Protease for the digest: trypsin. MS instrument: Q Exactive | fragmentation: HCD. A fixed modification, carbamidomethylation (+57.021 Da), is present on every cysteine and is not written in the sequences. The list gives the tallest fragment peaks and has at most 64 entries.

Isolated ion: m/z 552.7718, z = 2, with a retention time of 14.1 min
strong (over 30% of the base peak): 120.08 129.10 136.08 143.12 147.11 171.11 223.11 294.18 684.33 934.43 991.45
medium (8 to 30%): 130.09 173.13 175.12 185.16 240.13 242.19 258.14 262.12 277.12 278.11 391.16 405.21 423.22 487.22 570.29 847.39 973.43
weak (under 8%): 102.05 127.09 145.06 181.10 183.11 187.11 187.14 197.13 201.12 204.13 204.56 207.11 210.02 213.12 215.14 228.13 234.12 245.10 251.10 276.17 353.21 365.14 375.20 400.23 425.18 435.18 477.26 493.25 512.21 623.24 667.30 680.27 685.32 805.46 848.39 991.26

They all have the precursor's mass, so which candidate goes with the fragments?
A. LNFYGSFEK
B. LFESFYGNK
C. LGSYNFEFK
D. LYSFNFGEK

Answer: C
Ion matches (b and y): 5 for A, 2 for B, 10 for C and 2 for D.

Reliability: confident, 99%
Interpreted peaks: 147.11 [y1]; 294.18 [y2]; 423.22 [y3]; 570.29 [y4]; 684.33 [y5]; 847.39 [y6]; 934.43 [y7]; 991.45 [y8]; 171.11 [b2]; 258.14 [b3]; 129.10 [y1-18]; 130.09 [y1-17]; 276.17 [y2-18]; 405.21 [y3-18]; 667.30 [y5-17]; 973.43 [y8-18]; 487.22 [y8-18^2]; 240.13 [b3-18]; 143.12 [a2]; 145.06 [int. GS]; 223.11 [int. SY-28]; 234.12 [int. NF-28]; 251.10 [int. SY]; 262.12 [int. NF]; 277.12 [int. FE]; 278.11 [int. YN]; 365.14 [int. SYN]; 391.16 [int. NFE]; 425.18 [int. YNF]; 512.21 [int. SYNF]; 102.05 [imm E]; 120.08 [imm F]; 136.08 [imm Y]